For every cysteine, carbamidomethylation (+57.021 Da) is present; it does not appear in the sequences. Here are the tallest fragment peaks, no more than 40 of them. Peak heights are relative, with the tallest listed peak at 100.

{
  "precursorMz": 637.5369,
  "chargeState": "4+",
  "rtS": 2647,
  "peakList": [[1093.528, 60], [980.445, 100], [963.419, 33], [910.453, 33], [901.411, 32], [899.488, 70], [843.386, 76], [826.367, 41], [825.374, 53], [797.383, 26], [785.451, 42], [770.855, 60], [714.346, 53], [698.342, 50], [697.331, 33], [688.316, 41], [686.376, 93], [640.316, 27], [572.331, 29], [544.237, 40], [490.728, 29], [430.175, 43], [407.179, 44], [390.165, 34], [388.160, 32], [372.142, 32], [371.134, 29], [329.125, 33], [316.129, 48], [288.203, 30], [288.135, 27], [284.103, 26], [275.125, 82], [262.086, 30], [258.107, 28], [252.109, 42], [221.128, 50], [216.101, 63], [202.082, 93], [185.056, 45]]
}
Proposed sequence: SNWEAGNTFTCSVLHEGLHNHH, 90%
Formula: C109H155N35O35S | Error: +1.5 ppm | Explained intensity: 61% | Bond coverage: 10 of 21 | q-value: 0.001 | Cleavage: one end was not made by the enzyme | Order not fixed by the main ion series: S1-N2, E4-F9, T10-C11, S12-V13, G17-L18, N20-H22
Interpreted peaks:
b2-NH3 185.06
b2 202.08
HN internal 252.11
EAG internal 258.11
TC internal 262.09
y2-H2O 275.13
WE-CO internal 288.14
WE internal 316.13
b3-NH3 371.13
b3 388.16
y3 407.18
NWE internal 430.18
y8++ 490.73
y4 544.24
y11++ 640.32
y6 714.35
y13++ 770.86
y7-H2O 825.37
y7-NH3 826.37
y7 843.39
y8-NH3 963.42
y8 980.45
y9 1093.53

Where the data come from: Cleavage enzyme: trypsin. Note that the data were acquired on Q Exactive with HCD fragmentation.